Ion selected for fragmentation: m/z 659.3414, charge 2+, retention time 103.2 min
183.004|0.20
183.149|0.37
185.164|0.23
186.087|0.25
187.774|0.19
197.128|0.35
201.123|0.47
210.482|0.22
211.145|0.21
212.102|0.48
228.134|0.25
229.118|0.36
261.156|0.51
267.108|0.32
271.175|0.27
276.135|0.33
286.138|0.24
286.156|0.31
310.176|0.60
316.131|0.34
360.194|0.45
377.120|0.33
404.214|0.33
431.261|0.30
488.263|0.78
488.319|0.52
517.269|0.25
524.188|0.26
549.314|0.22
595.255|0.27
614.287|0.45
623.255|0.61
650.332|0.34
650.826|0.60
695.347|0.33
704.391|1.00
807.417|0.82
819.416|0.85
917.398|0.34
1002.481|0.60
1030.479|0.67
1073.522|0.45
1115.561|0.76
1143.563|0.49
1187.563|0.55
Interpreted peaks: 488.319 y4, 704.391 y6 +SE, 819.416 y7 +D, 488.263 y8++ +R, 228.134 b2 +LN, 614.287 b5 +DRD, 917.398 b8 +SES, 1030.479 b9 +L, 1143.563 b10 +L, 271.175 y2-NH3, 1073.522 y9-NH3, 1187.563 y10-NH3, 1002.481 a9, 1115.561 a10, 650.332 precursor-H2O++, 650.826 precursor-NH3++
Leading candidate: LNDRDSESLLR [0.99]
Calculated mass: 1316.6684 Da; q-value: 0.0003; Organism: Chlorobaculum tepidum; Precursor neutral mass: 1316.668 Da; Stretches of unproven order: L1-N2, S6-E7

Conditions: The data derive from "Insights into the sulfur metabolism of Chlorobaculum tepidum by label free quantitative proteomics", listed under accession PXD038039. The sample was taken from Chlorobaculum tepidum TLS. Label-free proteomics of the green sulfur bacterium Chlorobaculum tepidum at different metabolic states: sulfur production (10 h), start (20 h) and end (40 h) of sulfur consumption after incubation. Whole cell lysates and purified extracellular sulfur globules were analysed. Experimental condition: material: whole cell lysate; time: 40 hours post incubation. The peptides result from digestion with trypsin. Fragmentation technique: HCD.